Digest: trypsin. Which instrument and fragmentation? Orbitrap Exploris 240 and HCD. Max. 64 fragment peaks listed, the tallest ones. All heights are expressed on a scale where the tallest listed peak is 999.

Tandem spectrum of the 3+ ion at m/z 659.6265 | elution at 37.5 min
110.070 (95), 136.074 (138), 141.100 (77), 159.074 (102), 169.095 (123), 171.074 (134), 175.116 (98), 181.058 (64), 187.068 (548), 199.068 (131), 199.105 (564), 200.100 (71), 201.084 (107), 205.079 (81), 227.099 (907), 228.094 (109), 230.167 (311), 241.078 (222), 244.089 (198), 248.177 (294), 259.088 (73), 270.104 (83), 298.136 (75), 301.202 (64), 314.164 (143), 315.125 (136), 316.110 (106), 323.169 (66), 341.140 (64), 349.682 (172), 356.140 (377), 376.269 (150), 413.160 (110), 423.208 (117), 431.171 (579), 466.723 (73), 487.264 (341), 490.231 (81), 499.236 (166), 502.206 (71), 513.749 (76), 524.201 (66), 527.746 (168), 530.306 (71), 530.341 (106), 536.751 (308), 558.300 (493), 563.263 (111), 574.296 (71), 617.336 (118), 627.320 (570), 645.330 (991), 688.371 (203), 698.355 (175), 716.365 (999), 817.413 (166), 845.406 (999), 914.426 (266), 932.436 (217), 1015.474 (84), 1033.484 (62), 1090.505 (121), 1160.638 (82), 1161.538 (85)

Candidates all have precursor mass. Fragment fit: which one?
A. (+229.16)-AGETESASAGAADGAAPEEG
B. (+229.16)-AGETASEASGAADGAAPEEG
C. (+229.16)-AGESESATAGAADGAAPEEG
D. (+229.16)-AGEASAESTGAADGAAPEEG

D, sequence (+229.16)-AGEASAESTGAADGAAPEEG. b and y ion matches: 8 for A, 8 for B, 9 for C and 13 for D.

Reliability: very strong
Ion assignments: y2 (205.079), y4 (431.171), y5 (502.206), b1 (301.202), b3 (487.264), b4 (558.300), b5 (645.330), b6 (716.365), b7 (845.406), b8 (932.436), b9 (1033.484), b10 (1090.505), b11 (1161.538), y2-H2O (187.068), y3-H2O (316.110), y4-H2O (413.160), b5-H2O (627.320), b6-H2O (698.355), b8-H2O (914.426), b9-H2O (1015.474), a4 (530.306), a5 (617.336), a6 (688.371), a7 (817.413), internal AP-CO (141.100), internal AS (159.074), internal AP (169.095), internal PE-CO (199.105), internal GAA (200.100), internal EA (201.084), internal PE (227.099), internal EE-H2O (241.078), internal ADG (244.089), internal EE (259.088), internal APE (298.136), internal GAAD (315.125), internal PEE (356.140), intact tag (230.167)